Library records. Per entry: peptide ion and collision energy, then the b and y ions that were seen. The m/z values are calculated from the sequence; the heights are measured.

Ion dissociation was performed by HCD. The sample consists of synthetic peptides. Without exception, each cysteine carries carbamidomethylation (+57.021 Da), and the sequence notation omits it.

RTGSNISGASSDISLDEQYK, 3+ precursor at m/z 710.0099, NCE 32
147.113 (93) "y1"
158.092 (33) "b3 2+"
310.176 (50) "y2"
315.172 (33) "b6 2+"
358.688 (16) "b7 2+"
387.199 (35) "b8 2+"
398.198 (10) "y6 2+"
402.210 (2) "b4"
422.717 (31) "b9 2+"
516.253 (82) "b5"
567.277 (55) "y4"
599.285 (5) "y10 2+"
629.337 (55) "b6"
682.304 (45) "y5"
716.369 (34) "b7"
773.390 (68) "b8"
781.376 (19) "b16 2+"
795.388 (11) "y6"
844.427 (60) "b9"
845.898 (6) "b17 2+"
882.420 (100) "y7"
907.426 (3) "y17 2+"
909.927 (15) "b18 2+"
931.459 (30) "b10"
995.504 (34) "y8"
1018.491 (11) "b11"
1110.531 (23) "y9"
1133.518 (80) "b12"
1197.563 (30) "y10"
1246.602 (25) "b13"
1284.595 (21) "y11"
1412.654 (15) "y13"

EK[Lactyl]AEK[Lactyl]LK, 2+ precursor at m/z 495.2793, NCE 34
147.113 (29) "y1"
260.197 (17) "y2"
330.166 (12) "b2"
401.203 (37) "b3"
430.758 (6) "y6 2+"
460.313 (32) "y3"
530.246 (1) "b4"
589.356 (25) "y4"
660.393 (100) "y5"
860.509 (4) "y6"

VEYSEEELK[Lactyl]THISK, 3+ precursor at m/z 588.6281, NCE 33
147.113 (24) "y1"
229.118 (100) "b2"
234.145 (54) "y2"
347.229 (28) "y3"
392.182 (5) "b3"
393.229 (3) "y6 2+"
449.771 (10) "y7 2+"
479.214 (2) "b4"
484.288 (37) "y4"
514.293 (3) "y8 2+"
578.814 (12) "y9 2+"
585.336 (73) "y5"
643.335 (9) "y10 2+"
686.851 (31) "y11 2+"
737.299 (2) "b6"
768.383 (30) "y12 2+"
785.452 (68) "y6"
832.904 (8) "y13 2+"
898.536 (54) "y7"
1027.578 (49) "y8"
1156.621 (42) "y9"
1285.663 (21) "y10"
1372.695 (24) "y11"

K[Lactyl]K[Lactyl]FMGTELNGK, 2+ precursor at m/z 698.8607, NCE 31
147.113 (96) "y1"
204.134 (25) "y2"
318.177 (48) "y3"
401.239 (100) "b2"
425.210 (8) "y8 2+"
431.261 (20) "y4"
548.308 (49) "b3"
560.304 (10) "y5"
661.352 (34) "y6"
679.348 (3) "b4"
718.373 (49) "y7"
837.417 (1) "b6"
849.413 (44) "y8"
996.482 (80) "y9"
1193.587 (2) "b9"
1196.598 (11) "y10"

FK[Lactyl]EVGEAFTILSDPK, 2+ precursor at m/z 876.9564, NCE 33
147.113 (10) "y1"
244.166 (78) "y2"
348.192 (100) "b2"
359.193 (7) "y3"
417.206 (4) "b7 2+"
446.225 (14) "y4"
477.234 (75) "b3"
559.309 (23) "y5"
576.303 (4) "b4"
672.393 (10) "y6"
762.367 (3) "b6"
773.440 (12) "y7"
833.404 (2) "b7"
920.509 (14) "y8"
991.546 (18) "y9"
1120.589 (8) "y10"
1177.610 (48) "y11"
1276.678 (26) "y12"
1405.721 (27) "y13"

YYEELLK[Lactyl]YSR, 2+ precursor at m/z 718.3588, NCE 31
175.119 (42) "y1"
262.151 (12) "y2"
327.134 (28) "b2"
369.711 (4) "y5 2+"
425.214 (39) "y3"
426.253 (4) "y6 2+"
456.177 (14) "b3"
506.255 (1) "b7 2+"
585.219 (9) "b4"
587.787 (1) "b8 2+"
625.330 (46) "y4"
636.827 (1) "y9 2+"
698.303 (3) "b5"
738.414 (51) "y5"
811.387 (2) "b6"
851.499 (27) "y6"
980.541 (34) "y7"
1011.503 (1) "b7"
1109.584 (100) "y8"
1272.647 (14) "y9"

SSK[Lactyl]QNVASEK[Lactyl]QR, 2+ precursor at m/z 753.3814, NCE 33
175.071 (2) "b2"
175.119 (22) "y1"
303.178 (6) "y2"
375.187 (14) "b3"
503.246 (7) "b4"
503.294 (13) "y3"
617.289 (4) "b5"
632.336 (8) "y4"
716.357 (3) "b6"
719.368 (38) "y5"
790.405 (100) "y6"
889.474 (25) "y7"
1003.517 (58) "y8"
1131.575 (39) "y9"
1331.691 (2) "y10"

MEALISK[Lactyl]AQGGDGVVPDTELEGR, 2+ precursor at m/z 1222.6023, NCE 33
175.119 (100) "y1"
261.090 (39) "b2"
332.127 (46) "b3"
474.267 (49) "y4"
603.310 (28) "y5"
800.384 (17) "y16 2+"
845.444 (38) "b7"
1599.761 (27) "y16"

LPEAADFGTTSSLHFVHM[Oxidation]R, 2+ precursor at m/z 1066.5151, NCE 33
175.119 (51) "y1"
211.144 (99) "b2"
322.154 (38) "y2"
340.187 (92) "b3"
411.224 (79) "b4"
459.213 (74) "y3"
482.261 (41) "b5"
558.282 (36) "y4"
597.288 (100) "b6"
666.330 (10) "y11 2+"
694.841 (15) "y12 2+"
705.350 (48) "y5"
768.375 (40) "y13 2+"
842.409 (60) "y6"
861.407 (13) "y15 2+"
896.925 (17) "y16 2+"
955.493 (17) "y7"
1009.973 (51) "y18 2+"
1042.525 (13) "y8"
1129.557 (30) "y9"
1230.605 (28) "y10"
1331.652 (19) "y11"
1388.674 (54) "y12"
1427.680 (18) "b14"
1535.742 (37) "y13"
1574.749 (22) "b15"
1650.769 (24) "y14"
1673.817 (17) "b16"
1721.806 (17) "y15"
1792.844 (11) "y16"

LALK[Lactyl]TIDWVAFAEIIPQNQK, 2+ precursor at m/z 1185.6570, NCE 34
185.128 (6) "b2"
275.171 (2) "y2"
298.213 (4) "b3"
389.214 (17) "y3"
498.329 (5) "b4"
517.273 (3) "y4"
599.376 (3) "b5"
614.326 (100) "y5"
727.410 (13) "y6"
827.487 (4) "b7"
840.494 (3) "y7"
969.536 (2) "y8"
1040.573 (4) "y9"
1187.642 (4) "y10"
1258.679 (6) "y11"
1357.747 (3) "y12"

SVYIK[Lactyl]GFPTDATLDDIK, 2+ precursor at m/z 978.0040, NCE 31
147.113 (13) "y1"
187.108 (30) "b2"
260.197 (12) "y2"
350.171 (100) "b3"
375.224 (9) "y3"
463.255 (20) "b4"
490.251 (10) "y4"
533.284 (3) "b9 2+"
544.777 (2) "y10 2+"
590.798 (1) "b10 2+"
603.335 (12) "y5"
618.311 (5) "y11 2+"
663.371 (5) "b5"
704.383 (17) "y6"
720.393 (4) "b6"
746.880 (1) "y13 2+"
775.420 (22) "y7"
867.461 (1) "b7"
884.954 (1) "y15 2+"
890.447 (12) "y8"
934.488 (2) "y16 2+"
991.494 (3) "y9"
1065.562 (1) "b9"
1088.547 (76) "y10"
1235.615 (15) "y11"
1292.637 (52) "y12"
1492.753 (15) "y13"
1605.837 (3) "y14"